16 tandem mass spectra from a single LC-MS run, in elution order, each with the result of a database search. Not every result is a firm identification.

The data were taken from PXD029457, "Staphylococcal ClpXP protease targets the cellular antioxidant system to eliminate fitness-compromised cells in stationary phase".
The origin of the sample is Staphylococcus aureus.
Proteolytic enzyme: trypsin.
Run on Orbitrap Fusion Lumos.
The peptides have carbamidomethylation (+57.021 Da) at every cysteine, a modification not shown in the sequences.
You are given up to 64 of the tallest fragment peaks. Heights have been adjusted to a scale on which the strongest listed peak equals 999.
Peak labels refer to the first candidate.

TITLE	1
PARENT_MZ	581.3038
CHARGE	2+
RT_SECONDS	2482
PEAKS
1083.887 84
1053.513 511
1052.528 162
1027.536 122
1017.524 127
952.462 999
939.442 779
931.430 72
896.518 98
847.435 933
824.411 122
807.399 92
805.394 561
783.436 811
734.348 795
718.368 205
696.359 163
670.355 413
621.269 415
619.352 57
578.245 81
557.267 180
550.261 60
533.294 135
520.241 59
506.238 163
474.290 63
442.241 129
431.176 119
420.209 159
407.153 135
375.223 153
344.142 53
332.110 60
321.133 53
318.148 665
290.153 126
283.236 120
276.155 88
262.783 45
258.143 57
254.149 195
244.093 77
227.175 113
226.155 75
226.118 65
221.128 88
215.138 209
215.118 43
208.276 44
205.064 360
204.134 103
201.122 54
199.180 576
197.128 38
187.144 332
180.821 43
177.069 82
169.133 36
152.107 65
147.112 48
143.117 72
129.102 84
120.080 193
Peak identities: 147.112 = y1, 276.155 = y2, 621.269 = y5, 734.348 = y6, 805.394 = y7, 129.102 = y1-18, 258.143 = y2-18, 226.118 = b2-18
Candidate peptides:
1. KDIALTEDEK (0.70)
2. something unlisted (0.30)

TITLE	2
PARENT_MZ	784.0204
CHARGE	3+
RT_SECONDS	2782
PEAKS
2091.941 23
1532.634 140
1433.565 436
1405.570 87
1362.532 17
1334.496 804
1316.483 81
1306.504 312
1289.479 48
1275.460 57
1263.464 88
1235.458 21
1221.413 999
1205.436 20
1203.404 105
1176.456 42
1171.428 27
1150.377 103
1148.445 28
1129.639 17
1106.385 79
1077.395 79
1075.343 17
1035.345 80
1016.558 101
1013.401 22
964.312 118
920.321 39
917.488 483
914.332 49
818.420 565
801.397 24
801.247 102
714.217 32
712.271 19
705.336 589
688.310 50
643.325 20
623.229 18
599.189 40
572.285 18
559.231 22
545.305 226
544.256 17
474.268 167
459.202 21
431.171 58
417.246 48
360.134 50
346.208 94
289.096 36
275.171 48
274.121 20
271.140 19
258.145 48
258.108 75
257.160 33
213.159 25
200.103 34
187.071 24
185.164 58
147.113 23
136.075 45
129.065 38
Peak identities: no ion series assigned
Candidate peptides: no peptide assigned

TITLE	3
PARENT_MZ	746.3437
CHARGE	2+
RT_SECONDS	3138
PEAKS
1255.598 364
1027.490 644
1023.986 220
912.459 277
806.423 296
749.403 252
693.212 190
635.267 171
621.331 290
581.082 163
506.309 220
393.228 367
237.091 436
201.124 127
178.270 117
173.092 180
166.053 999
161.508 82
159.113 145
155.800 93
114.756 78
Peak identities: 1027.490 = y8
Candidate peptides:
1. SYDVEARM(ox)DYVK (0.50)
2. something unlisted (0.50)

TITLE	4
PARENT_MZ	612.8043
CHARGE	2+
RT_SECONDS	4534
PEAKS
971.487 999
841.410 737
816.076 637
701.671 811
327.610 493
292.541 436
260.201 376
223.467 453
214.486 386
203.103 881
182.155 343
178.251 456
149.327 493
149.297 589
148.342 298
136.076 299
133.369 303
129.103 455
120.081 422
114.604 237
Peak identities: no ion series assigned
Candidate peptides: no peptide assigned

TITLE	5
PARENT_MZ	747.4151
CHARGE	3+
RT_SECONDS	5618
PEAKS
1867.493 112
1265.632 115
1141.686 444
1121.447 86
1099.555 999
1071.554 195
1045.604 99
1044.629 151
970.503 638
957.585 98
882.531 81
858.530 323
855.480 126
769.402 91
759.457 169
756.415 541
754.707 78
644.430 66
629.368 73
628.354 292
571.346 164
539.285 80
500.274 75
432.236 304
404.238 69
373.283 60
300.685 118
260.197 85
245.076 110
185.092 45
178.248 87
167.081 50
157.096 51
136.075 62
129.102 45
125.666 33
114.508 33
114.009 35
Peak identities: 260.197 = y2, 373.283 = y3, 644.430 = y6, 759.457 = y7, 858.530 = y8, 957.585 = y9, 1044.629 = y10, 1141.686 = y11, 571.346 = y11^2, 432.236 = b3, 628.354 = b5, 756.415 = b6, 855.480 = b7, 970.503 = b8, 1099.555 = b9, 129.102 = y1-18, 1265.632 = b11-18, 404.238 = a3, 1071.554 = a9, 157.096 = internal-PS-28, 167.081 = internal-PS-18, 185.092 = internal-PS, 245.076 = internal-DE, 539.285 = internal-PVQVD
Candidate peptides:
1. RFQPVQVDEPSVVDTVAILK (0.99)
Theoretical neutral mass: 2239.2212 Da
Bond coverage: 13 of 19
Order not fixed by the main ion series: R1-Q3, P4-V5, T15-A17, L19-K20

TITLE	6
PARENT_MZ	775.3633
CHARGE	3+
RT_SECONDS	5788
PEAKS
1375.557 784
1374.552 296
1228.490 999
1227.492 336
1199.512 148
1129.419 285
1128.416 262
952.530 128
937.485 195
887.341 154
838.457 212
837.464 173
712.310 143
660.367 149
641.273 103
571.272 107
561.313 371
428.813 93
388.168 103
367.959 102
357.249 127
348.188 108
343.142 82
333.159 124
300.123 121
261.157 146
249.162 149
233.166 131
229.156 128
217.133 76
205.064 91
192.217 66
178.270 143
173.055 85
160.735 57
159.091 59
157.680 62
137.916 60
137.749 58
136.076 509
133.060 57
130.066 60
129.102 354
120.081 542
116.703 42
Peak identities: no ion series assigned
Candidate peptides: no peptide assigned

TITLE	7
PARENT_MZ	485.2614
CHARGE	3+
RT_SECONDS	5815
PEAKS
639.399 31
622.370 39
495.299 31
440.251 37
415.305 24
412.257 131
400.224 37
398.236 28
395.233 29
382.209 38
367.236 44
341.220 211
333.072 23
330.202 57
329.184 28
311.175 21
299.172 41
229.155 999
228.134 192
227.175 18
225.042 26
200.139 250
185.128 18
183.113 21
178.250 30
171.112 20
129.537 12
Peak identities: no ion series assigned
Candidate peptides: unassigned

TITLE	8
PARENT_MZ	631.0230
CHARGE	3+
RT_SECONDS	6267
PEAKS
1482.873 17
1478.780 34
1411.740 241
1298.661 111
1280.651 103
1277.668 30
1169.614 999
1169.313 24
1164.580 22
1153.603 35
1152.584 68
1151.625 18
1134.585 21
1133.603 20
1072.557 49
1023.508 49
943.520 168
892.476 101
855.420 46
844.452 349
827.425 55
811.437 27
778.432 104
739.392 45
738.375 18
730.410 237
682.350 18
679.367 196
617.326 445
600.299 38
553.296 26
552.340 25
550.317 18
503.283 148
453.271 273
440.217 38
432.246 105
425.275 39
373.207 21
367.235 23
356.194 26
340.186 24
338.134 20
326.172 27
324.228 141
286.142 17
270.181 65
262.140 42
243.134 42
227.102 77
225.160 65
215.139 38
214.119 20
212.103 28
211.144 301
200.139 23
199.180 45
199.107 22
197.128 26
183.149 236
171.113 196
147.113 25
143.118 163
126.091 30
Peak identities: no ion series assigned
Candidate peptides: unassigned

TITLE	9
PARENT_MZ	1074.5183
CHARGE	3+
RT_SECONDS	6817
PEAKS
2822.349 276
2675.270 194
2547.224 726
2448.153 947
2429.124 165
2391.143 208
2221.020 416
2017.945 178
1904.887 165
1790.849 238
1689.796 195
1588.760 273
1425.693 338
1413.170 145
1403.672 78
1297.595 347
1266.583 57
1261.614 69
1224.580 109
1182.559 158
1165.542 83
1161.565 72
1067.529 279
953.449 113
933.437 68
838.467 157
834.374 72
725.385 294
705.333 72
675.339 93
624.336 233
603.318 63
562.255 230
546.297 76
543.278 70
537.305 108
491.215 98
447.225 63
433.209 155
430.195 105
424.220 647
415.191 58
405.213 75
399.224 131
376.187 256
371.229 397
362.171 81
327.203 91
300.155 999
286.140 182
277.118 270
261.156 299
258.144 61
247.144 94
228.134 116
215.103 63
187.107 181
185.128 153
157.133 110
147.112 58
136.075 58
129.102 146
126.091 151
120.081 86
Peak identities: no ion series assigned
Candidate peptides: no peptide assigned

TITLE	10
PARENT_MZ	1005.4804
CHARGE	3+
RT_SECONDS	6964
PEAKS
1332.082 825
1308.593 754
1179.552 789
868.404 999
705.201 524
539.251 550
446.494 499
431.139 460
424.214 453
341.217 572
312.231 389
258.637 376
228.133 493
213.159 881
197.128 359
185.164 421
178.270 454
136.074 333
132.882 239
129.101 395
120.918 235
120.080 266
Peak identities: no ion series assigned
Candidate peptides: no reliable match

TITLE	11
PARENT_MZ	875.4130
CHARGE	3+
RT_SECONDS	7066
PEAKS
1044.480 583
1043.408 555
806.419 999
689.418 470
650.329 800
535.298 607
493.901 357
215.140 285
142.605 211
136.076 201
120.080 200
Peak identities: no ion series assigned
Candidate peptides: unassigned

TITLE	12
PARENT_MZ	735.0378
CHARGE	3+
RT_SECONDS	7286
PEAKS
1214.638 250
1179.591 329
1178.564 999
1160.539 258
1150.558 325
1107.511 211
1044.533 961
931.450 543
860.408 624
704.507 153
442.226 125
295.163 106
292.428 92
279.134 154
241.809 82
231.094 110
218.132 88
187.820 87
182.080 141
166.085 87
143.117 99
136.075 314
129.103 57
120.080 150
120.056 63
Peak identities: no ion series assigned
Candidate peptides: no confident match

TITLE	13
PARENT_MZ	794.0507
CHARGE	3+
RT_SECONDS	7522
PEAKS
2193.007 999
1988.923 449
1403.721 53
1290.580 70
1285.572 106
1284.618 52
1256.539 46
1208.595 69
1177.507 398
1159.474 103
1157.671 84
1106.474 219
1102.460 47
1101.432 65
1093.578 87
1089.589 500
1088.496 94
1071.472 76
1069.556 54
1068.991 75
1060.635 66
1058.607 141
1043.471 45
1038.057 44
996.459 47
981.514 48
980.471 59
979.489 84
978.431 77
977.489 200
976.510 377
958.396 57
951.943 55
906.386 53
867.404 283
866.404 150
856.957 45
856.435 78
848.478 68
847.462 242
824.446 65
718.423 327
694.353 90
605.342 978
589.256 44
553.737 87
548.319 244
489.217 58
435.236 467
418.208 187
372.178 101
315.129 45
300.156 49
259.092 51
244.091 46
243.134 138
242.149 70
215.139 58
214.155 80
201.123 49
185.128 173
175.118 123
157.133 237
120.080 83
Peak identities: no ion series assigned
Candidate peptides: none found

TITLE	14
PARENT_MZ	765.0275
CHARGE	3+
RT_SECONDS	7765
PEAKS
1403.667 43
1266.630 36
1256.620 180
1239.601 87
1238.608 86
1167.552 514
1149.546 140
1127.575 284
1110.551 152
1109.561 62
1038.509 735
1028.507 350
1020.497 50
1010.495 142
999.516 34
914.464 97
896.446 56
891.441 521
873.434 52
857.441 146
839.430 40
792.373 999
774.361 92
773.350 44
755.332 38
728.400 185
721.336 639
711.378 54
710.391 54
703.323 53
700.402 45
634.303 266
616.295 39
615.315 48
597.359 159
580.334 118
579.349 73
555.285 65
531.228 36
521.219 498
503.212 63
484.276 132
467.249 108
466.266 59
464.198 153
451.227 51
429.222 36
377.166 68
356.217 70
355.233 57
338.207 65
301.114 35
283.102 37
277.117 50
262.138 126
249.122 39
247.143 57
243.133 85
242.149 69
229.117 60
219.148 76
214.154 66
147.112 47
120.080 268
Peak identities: no ion series assigned
Candidate peptides: unidentified
A peptide near this m/z would explain some peaks: QLLELMEGNVEFVASLGSDDK [z=3] - 147.112 = y1, 242.149 = b2, 262.138 = y2, 355.233 = b3, 377.166 = y3, 464.198 = y4, 484.276 = b4, 521.219 = y5, 597.359 = b5, 634.303 = y6, 721.336 = y7, 728.400 = b6, 792.373 = y8, 857.441 = b7, 891.441 = y9, 914.464 = b8, 1028.507 = b9, 1038.509 = y10, 1127.575 = b10, 1167.552 = y11, 1256.620 = b11, 1266.630 = y12

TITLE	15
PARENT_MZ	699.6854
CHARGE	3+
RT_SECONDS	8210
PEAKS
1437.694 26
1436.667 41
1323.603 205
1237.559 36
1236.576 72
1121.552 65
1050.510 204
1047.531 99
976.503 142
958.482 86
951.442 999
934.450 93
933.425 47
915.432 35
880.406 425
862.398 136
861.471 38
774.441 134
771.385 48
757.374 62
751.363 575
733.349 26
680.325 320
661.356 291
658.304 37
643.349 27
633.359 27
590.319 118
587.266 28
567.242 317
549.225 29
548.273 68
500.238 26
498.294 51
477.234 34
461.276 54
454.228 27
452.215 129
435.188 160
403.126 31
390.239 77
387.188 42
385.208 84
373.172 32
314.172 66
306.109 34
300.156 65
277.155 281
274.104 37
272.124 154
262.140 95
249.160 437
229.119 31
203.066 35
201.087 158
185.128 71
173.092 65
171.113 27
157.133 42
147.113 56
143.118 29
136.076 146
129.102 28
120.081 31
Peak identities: no ion series assigned
Candidate peptides: unknown

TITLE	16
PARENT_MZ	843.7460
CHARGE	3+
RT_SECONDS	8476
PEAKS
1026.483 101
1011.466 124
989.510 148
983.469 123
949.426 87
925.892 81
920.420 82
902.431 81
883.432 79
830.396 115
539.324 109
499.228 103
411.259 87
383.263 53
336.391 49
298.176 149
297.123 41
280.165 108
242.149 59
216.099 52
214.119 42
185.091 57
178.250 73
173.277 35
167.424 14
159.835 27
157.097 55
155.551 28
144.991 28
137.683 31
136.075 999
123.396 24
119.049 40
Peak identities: no ion series assigned
Candidate peptides: no peptide assigned